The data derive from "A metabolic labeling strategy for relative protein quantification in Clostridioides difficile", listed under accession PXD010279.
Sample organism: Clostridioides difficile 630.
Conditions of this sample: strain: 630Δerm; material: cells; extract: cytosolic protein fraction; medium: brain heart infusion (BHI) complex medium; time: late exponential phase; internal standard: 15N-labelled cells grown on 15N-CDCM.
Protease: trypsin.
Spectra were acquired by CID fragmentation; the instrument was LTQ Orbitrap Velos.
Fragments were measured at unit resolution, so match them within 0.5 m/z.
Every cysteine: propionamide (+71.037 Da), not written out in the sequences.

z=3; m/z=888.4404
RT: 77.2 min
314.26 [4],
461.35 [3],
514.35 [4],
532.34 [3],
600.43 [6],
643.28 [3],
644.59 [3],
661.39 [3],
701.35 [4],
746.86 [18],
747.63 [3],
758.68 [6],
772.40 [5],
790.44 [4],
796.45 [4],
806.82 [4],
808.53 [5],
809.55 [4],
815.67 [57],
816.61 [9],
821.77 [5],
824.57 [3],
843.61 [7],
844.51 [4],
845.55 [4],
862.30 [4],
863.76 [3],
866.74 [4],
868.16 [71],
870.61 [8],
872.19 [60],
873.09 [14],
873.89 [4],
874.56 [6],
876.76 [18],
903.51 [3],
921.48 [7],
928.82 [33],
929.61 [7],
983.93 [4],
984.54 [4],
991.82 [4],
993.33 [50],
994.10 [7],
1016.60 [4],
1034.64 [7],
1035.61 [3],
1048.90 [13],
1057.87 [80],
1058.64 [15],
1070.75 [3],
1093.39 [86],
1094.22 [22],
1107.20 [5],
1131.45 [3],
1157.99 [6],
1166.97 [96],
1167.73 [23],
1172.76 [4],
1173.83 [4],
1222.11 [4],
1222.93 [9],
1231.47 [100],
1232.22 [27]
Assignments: 600.43 y5 | 843.61 y7 +GW | 1172.76 y10 +TLD | 644.59 y11++ +D | 758.68 y13++ +DL | 815.67 y14++ +N | 872.19 y15++ +L | 928.82 y16++ +L | 993.33 y17++ +E | 1057.87 y18++ +E | 1093.39 y19++ +A | 1166.97 y20++ +F | 1231.47 y21++ +E | 808.53 b7 | 921.48 b8 +L | 1034.64 b9 +L | 1048.90 y18-H2O++ | 314.26 b3-H2O | 532.34 b5-H2O | 661.39 b6-H2O | 790.44 b7-H2O | 903.51 b8-H2O | 1016.60 b9-H2O | 1035.61 b9 iso1
What it could be:
1. TTEFAEELLNDLDTLDGWPEKVK (0.99)
Mods: none | Elemental formula: C119H183N27O42 | Theoretical neutral mass: 2662.3014 Da | Error: -0.8 ppm | Explained intensity: 65% | Cleavages seen: 13 of 22 | Taxon: Clostridioides difficile | Precursor neutral mass: 2662.299 Da